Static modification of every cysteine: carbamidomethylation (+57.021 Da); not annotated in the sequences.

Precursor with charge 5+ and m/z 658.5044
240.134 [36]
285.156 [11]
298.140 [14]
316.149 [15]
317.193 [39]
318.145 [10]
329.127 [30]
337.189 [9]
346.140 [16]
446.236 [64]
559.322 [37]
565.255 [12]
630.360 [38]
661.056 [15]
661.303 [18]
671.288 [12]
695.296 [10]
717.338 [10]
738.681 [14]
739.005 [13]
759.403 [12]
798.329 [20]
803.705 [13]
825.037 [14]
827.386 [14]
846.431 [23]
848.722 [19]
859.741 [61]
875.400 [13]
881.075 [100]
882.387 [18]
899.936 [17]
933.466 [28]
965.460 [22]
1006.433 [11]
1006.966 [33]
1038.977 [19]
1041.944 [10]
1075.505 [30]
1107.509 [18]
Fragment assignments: 285.156 -> b3, 298.140 -> int. VDT-H2O, 316.149 -> int. VDT, 317.193 -> y3, 329.127 -> int. PAC, 446.236 -> y4, 559.322 -> y5, 565.255 -> int. PACVH, 630.360 -> y6, 671.288 -> b12-H2O 2+, 738.681 -> y19 3+, 759.403 -> y7, 825.037 -> y21 3+, 846.431 -> y8, 848.722 -> y22 3+, 881.075 -> y23 3+, 899.936 -> y16 2+, 933.466 -> y9, 965.460 -> y17 2+, 1038.977 -> y18 2+, 1075.505 -> y19-CH4SO 2+, 1107.509 -> y19 2+
Ranking:
1. ANVDTFPACVHM[Oxidation]MSNEREHLSSEALEAAR [probable, 85%]
2. ANVDTFPACVHMM[Oxidation]SNEREHLSSEALEAAR [unlikely, 10%]
Modified residues: oxidation on M12; Elemental formula: C135H214N42O48S3; Explained intensity: 64%; Backbone bonds with an ion: 15 of 28; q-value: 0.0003; Protein: Large ribosomal subunit protein uL16 (rpl-10L, Q09533); Residues: 41-69; Taxon: Caenorhabditis elegans; Observed mass: 3287.486 Da; Order not shown by the fragments: A1-V3, D4-F6, C9-V10, S14-L20, A27-R29

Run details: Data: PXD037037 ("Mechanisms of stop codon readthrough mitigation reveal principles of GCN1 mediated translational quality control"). Organisms in this study: Caenorhabditis elegans and Homo sapiens. Proteolytic enzyme: trypsin. The mass spectrometer used was Q Exactive HF, with HCD as the fragmentation method.